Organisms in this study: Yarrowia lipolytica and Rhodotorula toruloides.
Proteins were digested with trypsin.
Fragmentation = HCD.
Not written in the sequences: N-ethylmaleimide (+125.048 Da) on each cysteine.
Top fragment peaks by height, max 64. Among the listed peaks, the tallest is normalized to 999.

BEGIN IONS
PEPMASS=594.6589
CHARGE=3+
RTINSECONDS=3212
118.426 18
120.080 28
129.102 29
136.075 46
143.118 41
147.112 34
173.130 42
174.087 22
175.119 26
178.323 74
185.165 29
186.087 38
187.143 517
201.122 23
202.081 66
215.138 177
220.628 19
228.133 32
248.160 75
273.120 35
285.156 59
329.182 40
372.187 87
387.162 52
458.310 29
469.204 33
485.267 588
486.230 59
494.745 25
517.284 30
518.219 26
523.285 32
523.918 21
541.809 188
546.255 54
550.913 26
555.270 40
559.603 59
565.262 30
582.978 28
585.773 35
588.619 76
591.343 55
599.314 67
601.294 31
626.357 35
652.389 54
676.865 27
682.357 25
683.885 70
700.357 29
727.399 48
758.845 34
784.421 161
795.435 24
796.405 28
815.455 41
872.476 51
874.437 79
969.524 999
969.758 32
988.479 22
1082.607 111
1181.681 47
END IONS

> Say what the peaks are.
[(136.075, "imm(Y)"), (174.087, "int(NS-CO)"), (175.119, "y1"), (186.087, "int(GQ)"), (187.143, "a2"), (202.081, "int(NS)"), (215.138, "b2"), (228.133, "int(LN)"), (273.120, "int(SGQ)"), (285.156, "int(GQV)"), (329.182, "b3"), (372.187, "int(LNSG)"), (387.162, "int(NSGQ)"), (458.310, "y4"), (485.267, "y9++"), (523.285, "y15+++"), (541.809, "y10++"), (591.343, "y11++"), (601.294, "b6"), (652.389, "y6"), (682.357, "b7-H2O"), (683.885, "y13++"), (700.357, "b7"), (727.399, "y14++"), (784.421, "y15++"), (795.435, "b8-H2O"), (815.455, "y7"), (872.476, "y8"), (969.524, "y9"), (1082.607, "y10"), (1181.681, "y11")]

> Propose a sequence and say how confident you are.
TLNSGQVIPGYGHAVLR [firm]